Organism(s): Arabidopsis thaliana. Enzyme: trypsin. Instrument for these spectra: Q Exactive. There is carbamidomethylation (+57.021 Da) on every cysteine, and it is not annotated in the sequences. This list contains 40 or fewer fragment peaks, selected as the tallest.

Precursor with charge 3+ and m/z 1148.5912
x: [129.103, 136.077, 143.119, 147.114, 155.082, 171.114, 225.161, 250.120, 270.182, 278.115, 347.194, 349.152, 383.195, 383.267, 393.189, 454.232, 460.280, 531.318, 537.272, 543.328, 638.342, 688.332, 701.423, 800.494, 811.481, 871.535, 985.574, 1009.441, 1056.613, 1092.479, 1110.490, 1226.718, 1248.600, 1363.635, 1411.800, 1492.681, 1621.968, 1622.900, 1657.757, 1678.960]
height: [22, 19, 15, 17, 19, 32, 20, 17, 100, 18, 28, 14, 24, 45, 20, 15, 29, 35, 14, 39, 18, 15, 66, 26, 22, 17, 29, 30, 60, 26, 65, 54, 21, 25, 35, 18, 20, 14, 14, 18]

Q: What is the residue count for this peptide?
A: Residues: 35.

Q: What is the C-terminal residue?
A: Lysine, K.

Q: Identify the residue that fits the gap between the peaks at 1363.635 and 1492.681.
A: The spacing comes out at 129.046. That corresponds to glutamate (E), residue mass 129.043.

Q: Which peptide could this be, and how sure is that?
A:
#1 TPGHPENFETPGVEATTGPLGQGIANAVGLALAEK: 0.99

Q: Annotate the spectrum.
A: 270.182 internal VGL, 701.423 y7+, 1110.490 b10+, 1056.613 y11+, 1226.718 y13+, 1411.800 y15+, 531.318 y5+, 171.114 a2+, 1009.441 b9+, 985.574 y10+, 460.280 y4+, 347.194 y3+, 800.494 y8+, 1092.479 b10-H2O+, 1363.635 b13+, 383.195 internal PGVE, 129.103 y1-H2O+, 393.189 b4+, 155.082 internal PG, 1678.960 y18+, 1492.681 b14+, 147.114 y1+, 871.535 y9+, 454.232 internal PGVEA

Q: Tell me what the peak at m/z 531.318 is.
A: m/z 531.318 represents y5+, namely the last 5 residues (ALAEK), charge 1+.

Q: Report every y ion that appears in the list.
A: y1, y3, y4, y5, y7, y8, y9, y10, y11, y13, y15 and y18.